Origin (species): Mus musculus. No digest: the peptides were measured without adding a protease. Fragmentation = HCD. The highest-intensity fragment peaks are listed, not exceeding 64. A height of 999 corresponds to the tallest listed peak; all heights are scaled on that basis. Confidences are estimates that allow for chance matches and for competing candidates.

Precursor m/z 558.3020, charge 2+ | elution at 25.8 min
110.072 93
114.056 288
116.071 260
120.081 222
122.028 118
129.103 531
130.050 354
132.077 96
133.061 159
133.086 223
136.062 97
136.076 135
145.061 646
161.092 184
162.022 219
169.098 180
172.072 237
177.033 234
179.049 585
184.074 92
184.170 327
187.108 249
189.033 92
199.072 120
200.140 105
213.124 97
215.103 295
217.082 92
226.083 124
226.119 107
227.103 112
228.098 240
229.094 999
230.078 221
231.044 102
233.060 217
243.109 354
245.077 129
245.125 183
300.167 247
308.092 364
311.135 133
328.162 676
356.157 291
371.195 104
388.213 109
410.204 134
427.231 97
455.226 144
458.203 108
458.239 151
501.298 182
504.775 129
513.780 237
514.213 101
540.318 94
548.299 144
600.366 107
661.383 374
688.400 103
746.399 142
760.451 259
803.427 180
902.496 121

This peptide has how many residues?
Residues: 10.

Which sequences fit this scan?
[+42.0106]-ANQVIRCKAA (secure)

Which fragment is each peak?
114.056 is b1; 161.092 is y2; 228.098 is b2; 328.162 is a3; 356.157 is b3; 388.213 is RCK internal; 427.231 is a4; 455.226 is b4; 501.298 is IRCK internal; 504.775 is b9-18^2; 513.780 is b9^2; 548.299 is y5; 661.383 is y6; 760.451 is y7

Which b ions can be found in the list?
b1, b2, b3, b4 and b9.